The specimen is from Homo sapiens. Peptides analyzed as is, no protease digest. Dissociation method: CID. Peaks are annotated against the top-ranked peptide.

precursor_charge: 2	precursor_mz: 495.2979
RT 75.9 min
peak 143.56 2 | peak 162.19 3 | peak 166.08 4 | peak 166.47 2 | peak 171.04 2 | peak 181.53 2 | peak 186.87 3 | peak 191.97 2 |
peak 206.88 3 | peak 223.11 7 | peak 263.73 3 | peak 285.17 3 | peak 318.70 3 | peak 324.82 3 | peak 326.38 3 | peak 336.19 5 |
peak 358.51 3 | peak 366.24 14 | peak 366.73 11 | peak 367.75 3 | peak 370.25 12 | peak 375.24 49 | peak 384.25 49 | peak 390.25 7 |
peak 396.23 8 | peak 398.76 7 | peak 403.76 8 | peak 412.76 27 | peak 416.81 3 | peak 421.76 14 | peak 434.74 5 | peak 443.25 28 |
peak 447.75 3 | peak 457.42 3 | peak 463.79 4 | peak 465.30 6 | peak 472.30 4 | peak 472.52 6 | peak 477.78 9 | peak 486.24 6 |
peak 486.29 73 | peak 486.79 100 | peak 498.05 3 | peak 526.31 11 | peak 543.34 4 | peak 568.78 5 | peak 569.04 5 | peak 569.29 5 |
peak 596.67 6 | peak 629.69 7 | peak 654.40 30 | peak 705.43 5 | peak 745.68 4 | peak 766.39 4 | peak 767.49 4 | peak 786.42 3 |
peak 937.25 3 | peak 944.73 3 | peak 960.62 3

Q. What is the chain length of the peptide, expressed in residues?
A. It contains 9 residues.

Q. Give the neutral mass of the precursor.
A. Computed: 988.581 Da. Method: (m/z − 1.00728) × 2.

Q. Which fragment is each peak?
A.
223.11,y2
336.19,y3
705.43,y7
285.17,b2
526.31,b5
654.40,b6
767.49,b7
384.25,b7++
412.76,b8++
318.70,b6-H2O++
375.24,b7-H2O++
403.76,b8-H2O++
370.25,a3
486.29,prec-H2O++
486.79,prec-NH3++

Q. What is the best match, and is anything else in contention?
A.
1) QRLGAKLGF (prob. 99%)